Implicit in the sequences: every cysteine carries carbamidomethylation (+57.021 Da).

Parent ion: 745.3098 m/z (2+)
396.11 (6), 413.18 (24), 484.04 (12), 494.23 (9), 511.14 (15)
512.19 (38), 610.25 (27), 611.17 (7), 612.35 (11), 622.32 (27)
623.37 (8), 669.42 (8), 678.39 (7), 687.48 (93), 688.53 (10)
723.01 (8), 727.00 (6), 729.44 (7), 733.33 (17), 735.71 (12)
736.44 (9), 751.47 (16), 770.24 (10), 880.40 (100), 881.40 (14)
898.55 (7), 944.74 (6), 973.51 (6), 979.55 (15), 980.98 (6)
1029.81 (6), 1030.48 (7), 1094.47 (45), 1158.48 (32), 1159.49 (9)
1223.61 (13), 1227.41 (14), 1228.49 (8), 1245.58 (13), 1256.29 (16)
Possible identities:
1. S[Phospho]VEDVEEQM[Oxidation]LSK: 99%
Monoisotopic mass: 1488.6055 Da; Error: -0.3 ppm; Share of listed intensity explained: 67%; Observed mass: 1488.605 Da
Ion assignments:
396.11  b3
413.18  b4-H3PO4
494.23  y4
511.14  b4
512.19  b5-H3PO4
610.25  b5
611.17  b5 iso1
612.35  y10^2
622.32  y5
623.37  y5 iso1
733.33  y6-H2O
736.44  precursor-H2O^2
751.47  y6
770.24  b7-H3PO4
880.40  y7
881.40  y7 iso1
898.55  b8-H3PO4
979.55  y8
1094.47  y9
1158.48  b10-H3PO4
1159.49  b10-H3PO4 iso1
1223.61  y10
1245.58  b11-H3PO4

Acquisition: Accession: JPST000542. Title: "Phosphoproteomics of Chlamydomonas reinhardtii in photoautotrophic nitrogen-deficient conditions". Sample details: organism: Chlamydomonas reinhardtii; material: cells; medium: photoautotrophic, nitrogen-deficient, air with 5% CO2. Protease for the digest: trypsin. Measured on LTQ Orbitrap. Fragments were measured at unit resolution, so match them within 0.5 m/z.